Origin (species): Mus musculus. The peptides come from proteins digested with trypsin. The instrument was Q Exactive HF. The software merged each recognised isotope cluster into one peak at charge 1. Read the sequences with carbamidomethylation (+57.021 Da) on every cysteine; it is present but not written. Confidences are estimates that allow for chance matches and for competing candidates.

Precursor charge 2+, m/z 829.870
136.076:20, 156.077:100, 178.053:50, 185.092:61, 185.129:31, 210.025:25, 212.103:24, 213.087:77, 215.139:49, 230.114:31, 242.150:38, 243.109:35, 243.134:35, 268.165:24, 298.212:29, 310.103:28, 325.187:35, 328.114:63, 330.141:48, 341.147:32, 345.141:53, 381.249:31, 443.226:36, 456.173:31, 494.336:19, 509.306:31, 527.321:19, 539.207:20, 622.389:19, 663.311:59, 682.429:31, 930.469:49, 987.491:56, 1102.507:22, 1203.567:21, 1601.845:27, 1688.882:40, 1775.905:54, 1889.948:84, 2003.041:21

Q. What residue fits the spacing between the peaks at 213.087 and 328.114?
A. With a residue mass of 115.027, aspartate (D) matches the gap of 115.027.

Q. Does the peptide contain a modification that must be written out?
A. No modifications to list.

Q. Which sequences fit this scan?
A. DPDQTDGPGLGYLSSH
Probability correct: 0.99
Competing matches: none in contention

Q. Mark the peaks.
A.
y1: 156.077
y2: 243.109
y3: 330.141
y4: 443.226
y6: 663.311
y9: 930.469
y10: 987.491
y11: 1102.507
y12: 1203.567
b2: 213.087
b3: 328.114
b4: 456.173
b3-H2O: 310.103
b5-H2O: 539.207
a2: 185.092
internal GPG: 212.103
internal QT: 230.114
internal PGL: 268.165
internal GPGL: 325.187
internal PDQ: 341.147
internal DQT: 345.141
imm. Y: 136.076